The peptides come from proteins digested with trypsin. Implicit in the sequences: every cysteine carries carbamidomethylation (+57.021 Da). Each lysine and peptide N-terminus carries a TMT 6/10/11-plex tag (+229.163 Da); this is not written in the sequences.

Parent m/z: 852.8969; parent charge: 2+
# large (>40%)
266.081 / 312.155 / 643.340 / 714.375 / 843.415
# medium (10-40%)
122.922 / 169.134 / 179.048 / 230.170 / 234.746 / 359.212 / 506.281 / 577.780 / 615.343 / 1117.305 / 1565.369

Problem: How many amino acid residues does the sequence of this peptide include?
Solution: 12 residues.

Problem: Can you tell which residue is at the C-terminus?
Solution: C, cysteine.

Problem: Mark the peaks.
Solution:
y1: 179.048
intact tag: 230.170
y2: 266.081
int(PVD): 312.155
b1: 359.212
b2: 506.281
b8^2: 577.780
a3: 615.343
b3: 643.340
b4: 714.375
b5: 843.415

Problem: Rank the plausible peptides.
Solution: EFHAEPVDVWSC 99%

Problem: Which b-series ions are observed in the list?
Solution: b1, b2, b3, b4, b5 and b8.

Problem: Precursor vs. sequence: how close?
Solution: Compared with the calculated m/z (852.8981), the error amounts to -1.4 ppm.